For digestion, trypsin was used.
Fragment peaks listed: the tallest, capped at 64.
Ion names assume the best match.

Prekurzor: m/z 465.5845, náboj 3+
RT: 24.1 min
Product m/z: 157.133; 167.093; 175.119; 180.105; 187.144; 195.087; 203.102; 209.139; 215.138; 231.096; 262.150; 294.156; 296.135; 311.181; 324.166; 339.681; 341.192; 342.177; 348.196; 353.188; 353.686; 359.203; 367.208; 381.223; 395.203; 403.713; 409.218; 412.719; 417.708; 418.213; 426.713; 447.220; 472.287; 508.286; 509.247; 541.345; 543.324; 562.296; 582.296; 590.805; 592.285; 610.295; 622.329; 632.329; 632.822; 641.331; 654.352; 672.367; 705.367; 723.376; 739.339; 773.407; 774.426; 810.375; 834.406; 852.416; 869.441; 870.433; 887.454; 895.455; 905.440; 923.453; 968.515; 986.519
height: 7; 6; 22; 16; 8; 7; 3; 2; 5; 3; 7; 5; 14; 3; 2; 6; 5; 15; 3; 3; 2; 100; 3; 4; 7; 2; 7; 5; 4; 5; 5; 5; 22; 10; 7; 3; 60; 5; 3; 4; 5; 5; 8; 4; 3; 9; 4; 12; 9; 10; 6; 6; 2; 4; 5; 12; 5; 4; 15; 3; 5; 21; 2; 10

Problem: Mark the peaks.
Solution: internal GH-CO (167.09); y1 (175.12); y3^2 (180.11); a2 (187.14); internal GH (195.09); internal TE-CO (203.10); b2 (215.14); internal TE (231.10); y2 (262.15); internal GHV (294.16); internal TGH (296.14); y3-H2O (341.19); y3-NH3 (342.18); b7-H2O^2 (353.19); y3 (359.20); a4 (381.22); internal TGHV (395.20); b4 (409.22); b8-H2O^2 (417.71); b8^2 (426.71); y4 (472.29); b5 (508.29); y5 (543.32); y10^2 (562.30); y11-NH3^2 (582.30); y11^2 (590.81); b6 (622.33); y12-H2O^2 (632.33); y12-NH3^2 (632.82); y12^2 (641.33); y6-H2O (654.35); y6 (672.37); b7-H2O (705.37); b7 (723.38); y7 (773.41); b8-H2O (834.41); b8 (852.42); y8-H2O (869.44); y8-NH3 (870.43); y8 (887.45); a9 (895.46); b9-H2O (905.44); b9 (923.45); y9-H2O (968.52); y9 (986.52)

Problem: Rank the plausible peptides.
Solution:
* LTGHVNTEALPSR [99%]

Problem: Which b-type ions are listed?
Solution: b2, b4, b5, b6, b7, b8 and b9.